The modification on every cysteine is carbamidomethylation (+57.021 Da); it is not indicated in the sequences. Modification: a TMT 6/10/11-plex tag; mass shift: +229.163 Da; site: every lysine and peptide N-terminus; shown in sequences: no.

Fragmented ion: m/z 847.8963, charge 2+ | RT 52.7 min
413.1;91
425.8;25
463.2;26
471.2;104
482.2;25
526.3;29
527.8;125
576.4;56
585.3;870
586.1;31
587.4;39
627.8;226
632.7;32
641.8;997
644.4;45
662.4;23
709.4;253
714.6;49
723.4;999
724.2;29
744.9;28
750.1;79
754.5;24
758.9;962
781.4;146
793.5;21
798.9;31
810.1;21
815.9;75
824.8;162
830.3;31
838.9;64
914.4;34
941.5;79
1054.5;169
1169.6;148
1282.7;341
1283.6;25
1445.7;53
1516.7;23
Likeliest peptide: TAANGHCIDIYAC
How sure: 0.99
Also possible: n/a
PTMs: only the fixed ones; Chemical formula: C68[13C]4H112N19[15N]O23S2; Precursor mass error: +1.5 ppm; Intensity explained: 81%; Bonds covered: 9 of 12; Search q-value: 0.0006; From protein: Protein transport protein Sec23B (SEC23B, Q15437); Protein positions: 340-352; Protein's organism: Homo sapiens; Measured neutral mass: 1693.778 Da
Peaks accounted for: 413.1 [y3] | 526.3 [y4] | 754.5 [y6] | 914.4 [y7] | 587.4 [b4] | 644.4 [b5] | 781.4 [b6] | 941.5 [b7] | 471.2 [b7^2+] | 1054.5 [b8] | 527.8 [b8^2+] | 1169.6 [b9] | 585.3 [b9^2+] | 1282.7 [b10] | 641.8 [b10^2+] | 1445.7 [b11] | 723.4 [b11^2+] | 1516.7 [b12] | 758.9 [b12^2+] | 838.9 [precursor-H2O^2+] | 1283.6 [b10 13C]

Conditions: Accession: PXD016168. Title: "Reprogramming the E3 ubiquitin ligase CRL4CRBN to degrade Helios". Species: Homo sapiens. Sample conditions: run type: fraction series; strain: Jurkat; material: cells; health: T-cell acute lymphoblastic leukemia cell line; time: 4 hours; tmt channels: vehicle (DMSO) x3, ALV1 1 µM, ALV2 1 µM; fraction: 7. Digestion was done with trypsin. Precursors were fragmented using CID; instrument: Orbitrap Fusion Lumos. Expect fragment mass errors of up to 0.5 m/z.